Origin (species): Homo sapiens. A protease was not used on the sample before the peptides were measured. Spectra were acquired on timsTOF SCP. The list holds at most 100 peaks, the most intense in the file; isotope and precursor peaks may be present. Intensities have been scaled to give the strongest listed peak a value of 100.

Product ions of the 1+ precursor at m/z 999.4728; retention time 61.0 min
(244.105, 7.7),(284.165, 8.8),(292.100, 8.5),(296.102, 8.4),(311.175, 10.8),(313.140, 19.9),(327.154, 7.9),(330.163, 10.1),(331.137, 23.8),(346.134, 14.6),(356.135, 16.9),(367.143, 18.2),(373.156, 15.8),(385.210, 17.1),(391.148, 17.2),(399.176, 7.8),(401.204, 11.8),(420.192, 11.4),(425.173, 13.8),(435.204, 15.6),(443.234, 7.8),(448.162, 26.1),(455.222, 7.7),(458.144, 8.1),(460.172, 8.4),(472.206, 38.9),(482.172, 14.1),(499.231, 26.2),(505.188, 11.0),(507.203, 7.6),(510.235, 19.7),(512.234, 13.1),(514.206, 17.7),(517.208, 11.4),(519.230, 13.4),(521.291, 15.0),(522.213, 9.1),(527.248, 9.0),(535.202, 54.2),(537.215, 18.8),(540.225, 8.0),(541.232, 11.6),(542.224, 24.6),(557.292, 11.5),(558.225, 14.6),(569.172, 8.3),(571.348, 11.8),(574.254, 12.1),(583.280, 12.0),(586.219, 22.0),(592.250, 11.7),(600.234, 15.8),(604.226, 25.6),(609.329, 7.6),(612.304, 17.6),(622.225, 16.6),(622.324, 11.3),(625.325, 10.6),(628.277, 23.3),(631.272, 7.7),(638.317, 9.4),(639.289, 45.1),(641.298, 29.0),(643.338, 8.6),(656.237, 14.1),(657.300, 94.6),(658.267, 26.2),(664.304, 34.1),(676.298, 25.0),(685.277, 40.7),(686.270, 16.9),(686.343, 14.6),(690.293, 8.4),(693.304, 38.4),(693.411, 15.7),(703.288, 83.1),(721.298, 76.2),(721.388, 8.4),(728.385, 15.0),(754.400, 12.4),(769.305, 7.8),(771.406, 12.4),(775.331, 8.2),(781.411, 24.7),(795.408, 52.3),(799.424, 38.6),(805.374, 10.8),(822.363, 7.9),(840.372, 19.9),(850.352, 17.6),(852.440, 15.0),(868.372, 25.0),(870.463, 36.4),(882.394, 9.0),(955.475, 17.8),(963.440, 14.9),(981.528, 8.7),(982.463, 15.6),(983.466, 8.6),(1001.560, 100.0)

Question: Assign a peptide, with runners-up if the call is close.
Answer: GM(+15.99)WGSSVFL
Reliability: 99%

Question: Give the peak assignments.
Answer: b7-CH4SO+ = 657.300, b7-H2O+ = 703.288, b7+ = 721.298, b5+ = 535.202, y7+ = 795.408, a7+ = 693.304, b4+ = 448.162, b6-H2O+ = 604.226, b8+ = 868.372, int. WGS = 331.137, a8+ = 840.372, b8-H2O+ = 850.352, b3+ = 391.148, b6+ = 622.225, p-NH3+ = 982.463, p-NH3+ iso1 = 983.466, y6+ = 609.329, a5+ = 507.203

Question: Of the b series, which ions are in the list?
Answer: b3, b4, b5, b6, b7 and b8.

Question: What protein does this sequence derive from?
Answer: DENN domain-containing protein 4C (DENND4C, Q5VZ89), residues 185 to 193.

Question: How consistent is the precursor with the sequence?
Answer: The calculated m/z equals 999.4604; accordingly, the error equals +12.4 ppm.